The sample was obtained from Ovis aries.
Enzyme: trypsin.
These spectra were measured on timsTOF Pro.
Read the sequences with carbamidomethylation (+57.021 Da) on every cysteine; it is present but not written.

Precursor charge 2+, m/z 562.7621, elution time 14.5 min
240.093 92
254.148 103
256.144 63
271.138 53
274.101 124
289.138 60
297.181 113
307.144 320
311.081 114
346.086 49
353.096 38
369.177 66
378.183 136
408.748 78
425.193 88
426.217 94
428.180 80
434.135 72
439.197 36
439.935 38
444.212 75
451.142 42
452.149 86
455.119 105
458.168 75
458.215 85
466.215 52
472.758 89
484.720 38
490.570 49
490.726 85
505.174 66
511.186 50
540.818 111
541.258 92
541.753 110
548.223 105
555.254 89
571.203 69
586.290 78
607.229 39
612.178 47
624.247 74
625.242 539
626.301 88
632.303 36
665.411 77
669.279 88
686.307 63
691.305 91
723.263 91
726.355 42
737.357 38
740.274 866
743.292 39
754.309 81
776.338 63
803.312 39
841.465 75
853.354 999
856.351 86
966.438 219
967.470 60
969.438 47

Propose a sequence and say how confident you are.
* GTILDCSACK	high

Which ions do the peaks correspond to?
853.354 [y7]; 740.274 [y6]; 625.242 [y5]; 307.144 [y2]; 966.438 [y8]; 378.183 [y3]; 254.148 [b3-H2O]; 434.135 [internal-DCSA]; 607.229 [y5-H2O]

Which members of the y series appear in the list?
y2, y3, y5, y6, y7 and y8.